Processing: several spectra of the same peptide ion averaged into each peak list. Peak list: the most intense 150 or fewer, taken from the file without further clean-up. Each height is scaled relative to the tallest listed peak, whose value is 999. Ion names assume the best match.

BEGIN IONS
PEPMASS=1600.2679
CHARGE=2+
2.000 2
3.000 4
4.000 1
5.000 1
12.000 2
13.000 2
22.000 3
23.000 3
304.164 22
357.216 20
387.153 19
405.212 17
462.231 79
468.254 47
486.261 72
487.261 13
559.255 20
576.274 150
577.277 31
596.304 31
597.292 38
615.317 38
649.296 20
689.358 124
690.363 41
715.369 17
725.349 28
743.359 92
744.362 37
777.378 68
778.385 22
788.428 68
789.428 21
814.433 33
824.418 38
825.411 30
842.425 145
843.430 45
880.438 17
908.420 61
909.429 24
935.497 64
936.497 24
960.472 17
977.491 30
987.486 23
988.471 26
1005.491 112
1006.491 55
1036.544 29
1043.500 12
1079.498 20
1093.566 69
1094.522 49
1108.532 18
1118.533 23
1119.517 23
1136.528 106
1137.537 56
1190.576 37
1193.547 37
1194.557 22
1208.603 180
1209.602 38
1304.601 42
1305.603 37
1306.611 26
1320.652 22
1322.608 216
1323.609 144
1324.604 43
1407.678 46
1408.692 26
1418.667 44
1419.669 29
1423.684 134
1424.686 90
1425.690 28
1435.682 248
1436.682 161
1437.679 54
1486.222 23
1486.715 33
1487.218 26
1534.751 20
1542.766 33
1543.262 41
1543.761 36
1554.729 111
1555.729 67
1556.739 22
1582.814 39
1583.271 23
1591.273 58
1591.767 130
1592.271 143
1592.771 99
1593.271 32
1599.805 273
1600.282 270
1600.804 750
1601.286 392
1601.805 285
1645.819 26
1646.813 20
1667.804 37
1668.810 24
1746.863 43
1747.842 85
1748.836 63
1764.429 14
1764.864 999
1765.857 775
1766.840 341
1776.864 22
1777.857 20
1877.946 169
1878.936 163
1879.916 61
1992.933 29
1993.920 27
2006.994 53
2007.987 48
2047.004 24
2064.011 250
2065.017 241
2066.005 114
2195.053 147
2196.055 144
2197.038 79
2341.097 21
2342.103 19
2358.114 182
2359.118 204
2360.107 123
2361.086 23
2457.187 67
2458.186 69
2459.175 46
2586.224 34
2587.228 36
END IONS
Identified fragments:
y16	1764.864
y16 isotope	1765.857
p²⁺ isotope	1600.804
p²⁺ 2nd isotope	1601.286
y16 2nd isotope	1766.840
p²⁺ 3rd isotope	1601.805
p²⁺	1600.282
y19	2064.011
b12	1435.682
y19 isotope	2065.017
b11	1322.608
y21 isotope	2359.118
y21	2358.114
b12 isotope	1436.682
y5	576.274
y20	2195.053
b7	842.425
y20 isotope	2196.055
b11 isotope	1323.609
p-NH3²⁺ isotope	1592.271
y13	1423.684
p-NH3²⁺	1591.767
y6	689.358
y21 2nd isotope	2360.107
y19 2nd isotope	2066.005
b8	1005.491
y14	1554.729
b9	1136.528
p-NH3²⁺ 2nd isotope	1592.771
b6	743.359
y13 isotope	1424.686
y16-NH3	1747.842
y4	462.231
y20 2nd isotope	2197.038
b4	486.261
y10	1093.566
y22 isotope	2458.186
y7	788.428
y22	2457.187
y14 isotope	1555.729
y8	935.497
y16-NH3 isotope	1748.836
p-H2O²⁺	1591.273
b9 isotope	1137.537
b8 isotope	1006.491
b12 2nd isotope	1437.679
y18	2006.994
y18 isotope	2007.987
a12	1407.678
y22 2nd isotope	2459.175
b7 isotope	843.430
b12-NH3	1418.667
b11 2nd isotope	1324.604
y16-H2O	1746.863
b11-H2O	1304.601
y6 isotope	690.363
y27²⁺ isotope	1543.262
b5-NH3	597.292
b7-H2O	824.418
y11-NH3	1190.576
b10	1193.547
b6 isotope	744.362
y15	1667.804
b11-H2O isotope	1305.603
y27²⁺ 2nd isotope	1543.761
y23 isotope	2587.228
y23	2586.224
y26²⁺ isotope	1486.715
a7	814.433
y27²⁺	1542.766
p-NH3²⁺ 3rd isotope	1593.271
y5 isotope	577.277
b5-H2O	596.304
b7-NH3	825.411
a8	977.491
y9	1036.544
b12-NH3 isotope	1419.669
b17	1992.933
b6-H2O	725.349
y13 2nd isotope	1425.690
b17 isotope	1993.920
b11-H2O 2nd isotope	1306.611
a12 isotope	1408.692
b8-NH3	988.471
y26²⁺ 2nd isotope	1487.218
b14	1645.819
y19-NH3	2047.004
y8 isotope	936.497
y15 isotope	1668.810
y26²⁺	1486.222
b9-H2O	1118.533
y21 3rd isotope	2361.086
b9-NH3	1119.517
b8-H2O	987.486
y14 2nd isotope	1556.739
b10 isotope	1194.557
b15	1776.864
y2	304.164
y21-NH3	2341.097
y7 isotope	789.428
b15 isotope	1777.857
y5-NH3	559.255
b14 isotope	1646.813
b3	357.216
internal-EQE	387.153
y21-NH3 isotope	2342.103
a9	1108.532
a6	715.369
y3	405.212
b4 isotope	487.261
Peptide: DIKEQEVYMGEIPLMTDNGTFVINGTER
Estimated probability: 99%
Modifications: none
Elemental formula: C138H219N35O48S2
Monoisotopic mass: 3198.5213 Da
Share of listed intensity explained: 88%
Species: Escherichia coli

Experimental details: The sample analysed here came from Escherichia coli. Spectra were acquired by HCD fragmentation.